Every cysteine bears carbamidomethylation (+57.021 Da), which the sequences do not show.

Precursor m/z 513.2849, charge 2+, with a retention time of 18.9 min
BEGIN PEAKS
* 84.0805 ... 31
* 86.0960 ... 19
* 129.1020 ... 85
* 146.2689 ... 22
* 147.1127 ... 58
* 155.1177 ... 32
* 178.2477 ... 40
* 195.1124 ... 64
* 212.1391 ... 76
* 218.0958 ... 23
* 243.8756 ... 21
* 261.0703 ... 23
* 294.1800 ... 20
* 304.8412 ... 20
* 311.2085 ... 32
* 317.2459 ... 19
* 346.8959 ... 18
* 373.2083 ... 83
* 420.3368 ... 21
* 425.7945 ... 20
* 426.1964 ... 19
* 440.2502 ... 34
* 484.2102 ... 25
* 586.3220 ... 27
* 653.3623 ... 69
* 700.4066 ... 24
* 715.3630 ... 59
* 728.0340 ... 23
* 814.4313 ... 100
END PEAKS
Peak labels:
ion	m/z
immonium K-NH3	84.0805
y1-H2O	129.1020
y1	147.1127
b2-NH3	195.1124
b2	212.1391
b3-NH3	294.1800
b3	311.2085
y3	373.2083
b4	440.2502
y5	586.3220
b6	653.3623
y6	715.3630
y7	814.4313
Peptide: [Delta:H(2)C(2)]-GKVEVNPEK - fairly high, 85%
Precursor mass error: -0.1 ppm
Intensity explained: 67%
Measured neutral mass: 1024.555 Da
Order not shown by the fragments: G1-K2, V5-N6, P7-E8

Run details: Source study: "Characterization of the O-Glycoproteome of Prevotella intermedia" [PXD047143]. The sample derives from Prevotella intermedia ATCC 25611 = DSM 20706. Cells lysed and fractionated; SDS-PAGE into 12 gel segments, in-gel trypsin digestion; Dionex UHPLC with Orbitrap Fusion Lumos, FAIMS, HCD/CID/ETD/EThcD. Conditions of this sample: strain: ATCC 25611. Digest: trypsin. Spectrometer: Orbitrap Fusion Lumos.